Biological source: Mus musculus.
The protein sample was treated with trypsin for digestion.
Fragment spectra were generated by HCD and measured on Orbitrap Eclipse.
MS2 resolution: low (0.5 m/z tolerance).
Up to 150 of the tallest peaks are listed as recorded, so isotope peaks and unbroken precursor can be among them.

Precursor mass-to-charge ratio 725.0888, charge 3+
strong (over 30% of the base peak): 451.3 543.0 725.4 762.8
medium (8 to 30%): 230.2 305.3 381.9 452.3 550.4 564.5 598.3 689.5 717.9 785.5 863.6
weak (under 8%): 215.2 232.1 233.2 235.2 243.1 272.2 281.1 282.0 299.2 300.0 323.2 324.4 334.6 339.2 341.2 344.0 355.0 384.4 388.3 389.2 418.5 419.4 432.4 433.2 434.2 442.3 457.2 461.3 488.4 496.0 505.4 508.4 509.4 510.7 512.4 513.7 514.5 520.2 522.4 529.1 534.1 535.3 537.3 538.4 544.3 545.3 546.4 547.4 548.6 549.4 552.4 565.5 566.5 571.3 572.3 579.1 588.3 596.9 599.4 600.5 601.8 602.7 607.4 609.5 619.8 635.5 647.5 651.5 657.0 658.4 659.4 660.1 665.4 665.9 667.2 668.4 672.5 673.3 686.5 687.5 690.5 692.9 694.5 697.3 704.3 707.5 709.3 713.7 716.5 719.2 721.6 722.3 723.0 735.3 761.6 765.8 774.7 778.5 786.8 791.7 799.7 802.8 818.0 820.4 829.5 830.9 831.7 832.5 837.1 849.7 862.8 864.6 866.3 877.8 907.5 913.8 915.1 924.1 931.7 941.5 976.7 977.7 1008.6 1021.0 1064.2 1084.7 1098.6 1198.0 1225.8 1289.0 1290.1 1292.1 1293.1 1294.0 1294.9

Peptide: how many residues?
It has 14 residues.

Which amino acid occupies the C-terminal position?
It is lysine (K).

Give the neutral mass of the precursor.
2172.245 Da, from (m/z − 1.00728) × 3.

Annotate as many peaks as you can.
451.3  y1
564.5  y2
762.8  y4
863.6  y5
976.7  y6
785.5  b4
543.0  b7²⁺
546.4  y2-H2O
658.4  a3
864.6  y5 M+1

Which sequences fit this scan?
(+304.21)-M(+15.99)FSVQNGLLTPTLK(+304.21)
P(correct): 0.99

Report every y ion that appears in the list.
y1, y2, y4, y5 and y6.